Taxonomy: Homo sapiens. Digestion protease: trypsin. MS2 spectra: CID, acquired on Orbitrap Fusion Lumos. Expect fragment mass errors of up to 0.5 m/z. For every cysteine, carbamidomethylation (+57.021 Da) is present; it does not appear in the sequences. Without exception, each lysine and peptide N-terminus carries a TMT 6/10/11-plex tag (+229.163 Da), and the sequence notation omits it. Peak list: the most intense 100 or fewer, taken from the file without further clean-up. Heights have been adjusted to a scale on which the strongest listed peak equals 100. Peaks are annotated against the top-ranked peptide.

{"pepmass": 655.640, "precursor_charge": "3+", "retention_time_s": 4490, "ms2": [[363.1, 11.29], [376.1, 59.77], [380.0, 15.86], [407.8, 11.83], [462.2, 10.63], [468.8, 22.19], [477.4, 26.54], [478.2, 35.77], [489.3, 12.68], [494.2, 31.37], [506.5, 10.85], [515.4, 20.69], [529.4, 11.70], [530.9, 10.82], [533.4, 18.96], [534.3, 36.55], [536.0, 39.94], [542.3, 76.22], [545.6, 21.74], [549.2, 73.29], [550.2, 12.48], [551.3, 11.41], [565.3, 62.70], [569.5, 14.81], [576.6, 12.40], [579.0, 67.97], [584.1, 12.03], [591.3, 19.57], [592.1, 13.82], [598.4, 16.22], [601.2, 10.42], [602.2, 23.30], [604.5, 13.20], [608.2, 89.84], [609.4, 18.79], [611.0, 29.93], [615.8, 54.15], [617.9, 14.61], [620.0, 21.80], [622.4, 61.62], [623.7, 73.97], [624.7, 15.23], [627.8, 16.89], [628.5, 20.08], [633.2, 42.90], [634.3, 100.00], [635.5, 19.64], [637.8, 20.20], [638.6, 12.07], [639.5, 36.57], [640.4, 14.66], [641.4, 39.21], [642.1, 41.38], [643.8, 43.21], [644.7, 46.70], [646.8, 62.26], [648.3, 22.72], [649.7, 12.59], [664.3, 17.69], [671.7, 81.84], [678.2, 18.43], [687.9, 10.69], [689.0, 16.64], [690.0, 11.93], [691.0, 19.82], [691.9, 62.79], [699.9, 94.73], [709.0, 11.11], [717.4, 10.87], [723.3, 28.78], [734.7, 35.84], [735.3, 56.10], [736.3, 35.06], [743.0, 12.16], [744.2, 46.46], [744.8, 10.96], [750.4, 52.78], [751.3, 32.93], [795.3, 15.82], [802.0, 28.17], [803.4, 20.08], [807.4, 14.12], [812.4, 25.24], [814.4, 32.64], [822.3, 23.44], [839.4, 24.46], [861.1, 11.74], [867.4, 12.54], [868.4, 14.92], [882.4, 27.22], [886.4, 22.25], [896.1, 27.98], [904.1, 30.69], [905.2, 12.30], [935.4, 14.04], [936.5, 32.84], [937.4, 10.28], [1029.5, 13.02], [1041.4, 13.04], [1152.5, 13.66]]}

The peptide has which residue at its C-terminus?
Arginine, symbol R.

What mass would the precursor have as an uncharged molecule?
The calculation (m/z − 1.00728) × 3 returns 1963.898 Da.

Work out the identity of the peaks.
363.1 [y3+ +MGR] | 478.2 [y4+ +D] | 549.2 [y5+ +A] | 648.3 [y6+ +V] | 735.3 [y7+ +S] | 882.4 [y8+ +F] | 1029.5 [y9+ +M(ox)] | 515.4 [y9++] | 608.2 [y11++ +GE] | 622.4 [b4+] | 750.4 [b5+ +Q] | 807.4 [b6+ +G] | 936.5 [b7+ +E] | 542.3 [b8++ +M(ox)] | 615.8 [b9++ +F] | 709.0 [b11++ +SV] | 744.2 [b12++ +A] | 802.0 [b13++ +D] | 867.4 [b14++ +M] | 896.1 [b15++ +G] | 533.4 [b3-H2O+ or b8-H2O++] | 550.2 [y5+ iso1] | 736.3 [y7+ iso1] | 751.3 [b5+ iso1] | 937.4 [b7+ iso1]

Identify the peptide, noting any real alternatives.
#1 GYTAQGEM(ox)FSVADMGR: 0.99